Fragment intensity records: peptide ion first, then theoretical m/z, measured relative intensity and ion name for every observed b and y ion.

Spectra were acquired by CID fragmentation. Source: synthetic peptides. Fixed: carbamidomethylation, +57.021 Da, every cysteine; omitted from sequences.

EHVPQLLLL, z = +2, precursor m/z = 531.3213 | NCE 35
BEGIN PEAKS
245.1860  13 (y2)
358.2700  2 (y3)
366.1772  2 (b3)
409.2320  18 (b7^2+)
465.7740  100 (b8^2+)
466.8000  2 (y8^2+)
471.3541  2 (y4)
591.2885  2 (b5)
696.4655  2 (y6)
704.3726  4 (b6)
817.4567  28 (b7)
930.5407  6 (b8)
END PEAKS

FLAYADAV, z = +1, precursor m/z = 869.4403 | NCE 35
BEGIN PEAKS
332.1969  6 (b3)
495.2602  8 (b4)
538.2507  21 (y5)
566.2973  18 (b5)
609.2878  10 (y6)
681.3243  35 (b6)
722.3719  16 (y7)
752.3614  100 (b7)
END PEAKS

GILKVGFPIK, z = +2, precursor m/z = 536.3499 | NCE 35
BEGIN PEAKS
171.1128  5 (b2)
256.1837  1 (b5^2+)
260.1969  3 (y2)
284.1969  9 (b3)
357.2496  28 (y3)
358.2287  5 (b7^2+)
394.7551  15 (y7^2+)
406.7551  7 (b8^2+)
412.2918  7 (b4)
451.2971  59 (y8^2+)
504.3181  13 (y4)
507.8391  3 (y9^2+)
511.3603  29 (b5)
561.3395  62 (y5)
568.3817  9 (b6)
660.4079  100 (y6)
715.4501  35 (b7)
788.5029  47 (y7)
812.5029  4 (b8)
901.5870  25 (y8)
925.5870  34 (b9)
END PEAKS